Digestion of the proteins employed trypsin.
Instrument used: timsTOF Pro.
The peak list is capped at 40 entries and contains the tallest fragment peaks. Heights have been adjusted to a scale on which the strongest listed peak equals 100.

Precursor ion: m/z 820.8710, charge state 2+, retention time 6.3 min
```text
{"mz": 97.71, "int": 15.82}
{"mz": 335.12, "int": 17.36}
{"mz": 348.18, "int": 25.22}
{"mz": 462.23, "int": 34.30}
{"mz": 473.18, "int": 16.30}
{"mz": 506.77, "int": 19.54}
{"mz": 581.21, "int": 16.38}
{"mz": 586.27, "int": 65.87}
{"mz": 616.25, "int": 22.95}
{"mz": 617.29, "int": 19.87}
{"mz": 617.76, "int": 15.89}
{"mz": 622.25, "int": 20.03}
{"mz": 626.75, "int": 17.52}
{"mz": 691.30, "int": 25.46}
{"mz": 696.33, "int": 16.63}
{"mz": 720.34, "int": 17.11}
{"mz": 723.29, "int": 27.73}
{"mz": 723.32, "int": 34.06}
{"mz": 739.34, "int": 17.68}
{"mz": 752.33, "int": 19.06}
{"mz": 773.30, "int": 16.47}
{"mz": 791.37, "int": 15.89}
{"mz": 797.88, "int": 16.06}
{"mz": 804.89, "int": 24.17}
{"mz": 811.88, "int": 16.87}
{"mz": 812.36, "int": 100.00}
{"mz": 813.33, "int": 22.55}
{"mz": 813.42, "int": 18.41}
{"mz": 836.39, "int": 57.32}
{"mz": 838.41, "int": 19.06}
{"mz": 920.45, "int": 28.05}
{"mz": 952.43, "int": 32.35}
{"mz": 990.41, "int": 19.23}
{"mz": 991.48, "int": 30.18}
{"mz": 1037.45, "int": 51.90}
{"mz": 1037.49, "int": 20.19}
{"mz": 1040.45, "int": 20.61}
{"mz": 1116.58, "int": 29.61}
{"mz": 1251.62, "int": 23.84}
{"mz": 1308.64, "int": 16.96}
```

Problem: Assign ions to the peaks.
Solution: 348.18 is y3 +NSK; 462.23 is y4 +N; 622.25 is y5 +C[Carbamidomethyl]; 723.32 is y6 +T; 836.39 is y7 +L; 1037.45 is y9 +SN; 1251.62 is y11 +TL; 1308.64 is y12 +G; 691.30 is b7; 617.29 is y11-H2O^2; 696.33 is y13-H2O^2; 473.18 is b5-H2O; 586.27 is b6-H2O; 812.36 is precursor-NH3^2

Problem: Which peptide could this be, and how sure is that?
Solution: C[Carbamidomethyl]ATGTLSNLTC[Carbamidomethyl]NNSK - secure, 99%

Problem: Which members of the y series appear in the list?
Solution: y3, y4, y5, y6, y7, y9, y11 and y12.

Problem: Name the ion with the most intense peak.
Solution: Assignment for m/z 812.36: precursor-NH3^2, i.e. the whole peptide after loss of ammonia.

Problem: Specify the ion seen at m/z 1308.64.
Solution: mz=1308.64; ion=y12; description=the last 12 residues (GTLSNLTCNNSK), charge 1+

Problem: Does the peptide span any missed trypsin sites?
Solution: No site was missed.